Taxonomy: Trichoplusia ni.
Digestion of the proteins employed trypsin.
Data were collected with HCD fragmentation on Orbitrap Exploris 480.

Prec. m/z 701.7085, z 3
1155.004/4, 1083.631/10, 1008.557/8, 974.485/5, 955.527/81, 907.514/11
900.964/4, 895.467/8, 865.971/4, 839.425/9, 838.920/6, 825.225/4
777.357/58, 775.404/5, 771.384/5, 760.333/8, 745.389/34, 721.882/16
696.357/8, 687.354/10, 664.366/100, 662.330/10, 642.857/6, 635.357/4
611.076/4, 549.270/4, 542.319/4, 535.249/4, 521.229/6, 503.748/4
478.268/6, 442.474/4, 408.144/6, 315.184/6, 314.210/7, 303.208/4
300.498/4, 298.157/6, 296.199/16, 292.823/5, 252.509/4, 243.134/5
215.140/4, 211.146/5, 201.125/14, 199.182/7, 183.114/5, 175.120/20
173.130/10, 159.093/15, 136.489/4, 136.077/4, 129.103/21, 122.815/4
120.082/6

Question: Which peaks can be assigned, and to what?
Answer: y1 +R 175.12 | y5 535.25 | y7 +PL 745.39 | y9 +PL 955.53 | y9++ 478.27 | y10 +K 1083.63 | y10++ 542.32 | y11++ +W 635.36 | y14++ +EYD 838.92 | y15++ +L 895.47 | b2 +LS 201.13 | b3 +L 314.21 | b2-H2O 183.11 | b3-H2O 296.20 | a2 173.13 | internal EYD 408.14 | internal LEYD 521.23 | imm. Y 136.08 | imm. W 159.09 | y14++ isotope 839.43

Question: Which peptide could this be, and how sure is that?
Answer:
* LSLLEYDWKPLPLGESSR 99%

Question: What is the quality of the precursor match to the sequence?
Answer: That is an error of -0.5 ppm, since the calculated m/z is 701.7089.

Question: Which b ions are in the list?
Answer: b2 and b3.

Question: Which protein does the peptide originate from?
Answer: Rapamycin-insensitive companion of mTOR (LOC113494981, A0A7E5VM20), residues 1446 to 1463.